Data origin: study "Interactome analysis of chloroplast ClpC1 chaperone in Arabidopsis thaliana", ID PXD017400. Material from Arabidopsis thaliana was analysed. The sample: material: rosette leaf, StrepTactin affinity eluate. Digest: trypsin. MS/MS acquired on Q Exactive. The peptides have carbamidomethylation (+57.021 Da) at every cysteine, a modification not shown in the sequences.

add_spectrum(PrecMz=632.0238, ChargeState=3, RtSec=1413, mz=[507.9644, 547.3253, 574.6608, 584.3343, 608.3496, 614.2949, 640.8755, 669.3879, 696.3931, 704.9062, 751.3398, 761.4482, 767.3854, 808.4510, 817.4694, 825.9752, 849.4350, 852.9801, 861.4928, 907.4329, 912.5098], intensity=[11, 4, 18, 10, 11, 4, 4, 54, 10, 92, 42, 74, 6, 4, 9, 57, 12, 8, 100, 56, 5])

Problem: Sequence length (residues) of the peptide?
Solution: Residue count: 17.

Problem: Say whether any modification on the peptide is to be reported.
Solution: Modifications to report: none.

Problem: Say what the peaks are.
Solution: 574.6608 = y15^3 | 584.3343 = y9^2 | 640.8755 = y10^2 | 669.3879 = y11^2 | 696.3931 = y5 | 704.9062 = y12^2 | 761.4482 = y13^2 | 825.9752 = y14^2 | 852.9801 = y15-NH3^2 | 861.4928 = y15^2

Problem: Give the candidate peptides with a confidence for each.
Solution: ATAELAGLKELTVEHRR - confident, 99%